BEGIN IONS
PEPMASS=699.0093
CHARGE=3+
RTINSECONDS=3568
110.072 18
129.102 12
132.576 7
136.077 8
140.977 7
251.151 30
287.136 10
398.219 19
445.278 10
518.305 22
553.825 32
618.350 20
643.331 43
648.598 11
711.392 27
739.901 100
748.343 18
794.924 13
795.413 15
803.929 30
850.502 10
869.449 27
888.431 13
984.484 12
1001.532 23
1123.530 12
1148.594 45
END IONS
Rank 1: AGGGDMQGWEAPAPQRPLTR
How sure: 0.90
Mods: none | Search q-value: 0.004 | Protein: Ribonucleoprotein PTB-binding 1 (RAVER1, Q8IY67) | Residues: 538-557 | Observed mass: 2094.006 Da
Peak assignments: 518.305 (y9++), 553.825 (y10++), 618.350 (y11++), 711.392 (y12++), 739.901 (y13++), 794.924 (y14-H2O++), 795.413 (y14-NH3++), 803.929 (y14++), 850.502 (y7-NH3+), 869.449 (y15++)

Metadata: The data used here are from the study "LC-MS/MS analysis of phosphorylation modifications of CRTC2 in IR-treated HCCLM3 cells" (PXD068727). The origin of the sample is Homo sapiens. Recorded for this sample: strain: HCCLM3; material: cells; treatment: ionizing irradiation; extract: CRTC2 pull-down, tryptic digest. The protein sample was treated with trypsin for digestion. Acquisition: HCD on Orbitrap Eclipse.